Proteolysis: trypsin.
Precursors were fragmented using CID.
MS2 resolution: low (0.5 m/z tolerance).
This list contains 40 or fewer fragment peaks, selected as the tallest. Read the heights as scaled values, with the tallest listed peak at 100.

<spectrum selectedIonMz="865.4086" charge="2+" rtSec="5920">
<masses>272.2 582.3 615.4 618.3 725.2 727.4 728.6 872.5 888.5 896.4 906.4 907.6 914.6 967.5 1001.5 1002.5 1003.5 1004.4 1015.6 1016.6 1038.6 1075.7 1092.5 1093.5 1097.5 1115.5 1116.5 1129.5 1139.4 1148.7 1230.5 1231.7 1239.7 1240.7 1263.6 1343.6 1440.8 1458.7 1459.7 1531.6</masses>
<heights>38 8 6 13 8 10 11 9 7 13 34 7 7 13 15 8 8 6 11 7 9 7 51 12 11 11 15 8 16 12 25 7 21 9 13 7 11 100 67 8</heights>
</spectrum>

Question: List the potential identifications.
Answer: IDTHDFEGSIEVDPR (confidence 99%)

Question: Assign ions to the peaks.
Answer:
  1458.7 b13
  1459.7 b13 M+1
  272.2 y2
  1001.5 y9
  1263.6 y11
  1148.7 y10
  728.6 y6
  1440.8 b13-18
  1097.5 b10-18
  1115.5 b10
  872.5 y8
  1002.5 b9
  582.3 b5
  1343.6 b12
  615.4 y5

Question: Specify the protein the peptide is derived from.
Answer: Coproporphyrinogen-III oxidase (hemN, Q6MHT5, Bdellovibrio bacteriovorus), residues 135 to 149.

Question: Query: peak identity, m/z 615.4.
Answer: m/z 615.4 represents y5, namely the last 5 residues (EVDPR), charge 1+.

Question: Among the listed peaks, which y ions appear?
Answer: y2, y5, y6, y8, y9, y10 and y11.

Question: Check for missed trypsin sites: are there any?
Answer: None.